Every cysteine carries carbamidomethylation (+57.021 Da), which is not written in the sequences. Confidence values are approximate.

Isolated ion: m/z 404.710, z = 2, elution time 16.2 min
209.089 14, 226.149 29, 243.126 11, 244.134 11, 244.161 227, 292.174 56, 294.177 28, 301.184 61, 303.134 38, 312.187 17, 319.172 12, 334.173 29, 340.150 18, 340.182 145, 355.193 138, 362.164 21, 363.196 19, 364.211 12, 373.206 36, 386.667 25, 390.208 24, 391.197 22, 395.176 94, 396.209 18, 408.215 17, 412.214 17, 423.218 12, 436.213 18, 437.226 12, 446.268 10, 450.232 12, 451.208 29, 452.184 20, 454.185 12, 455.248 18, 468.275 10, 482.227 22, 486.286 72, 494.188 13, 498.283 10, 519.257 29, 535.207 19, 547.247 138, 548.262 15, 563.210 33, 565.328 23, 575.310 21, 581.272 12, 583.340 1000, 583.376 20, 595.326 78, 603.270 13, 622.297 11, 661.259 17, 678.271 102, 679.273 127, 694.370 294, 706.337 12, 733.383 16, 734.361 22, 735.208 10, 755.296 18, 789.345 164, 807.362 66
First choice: (-17.03)-QNPLEPK
Conf.: 95%
Close rivals: none
Mods: cyclisation to pyroglutamate on the N-terminus
Formula: C36H57N9O12
Bond coverage: 4 of 6
Observed mass: 807.405 Da
Matched peaks: 244.161 -> y2+ | 292.174 -> y5++ | 340.182 -> y6-H2O++ | 355.193 -> y3-H2O+ | 373.206 -> y3+ | 436.213 -> b4+ | 468.275 -> y4-H2O+ | 486.286 -> y4+ | 547.247 -> b5-H2O+ | 565.328 -> y5-H2O+ | 583.340 -> y5+

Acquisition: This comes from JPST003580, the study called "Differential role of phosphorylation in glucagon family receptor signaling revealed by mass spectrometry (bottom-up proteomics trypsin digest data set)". Taxon: Homo sapiens. Recorded for this sample: strain: FreeStyle 293-F; material: cells; treatment: vehicle (DMSO); time: 10 min. The digestion used trypsin.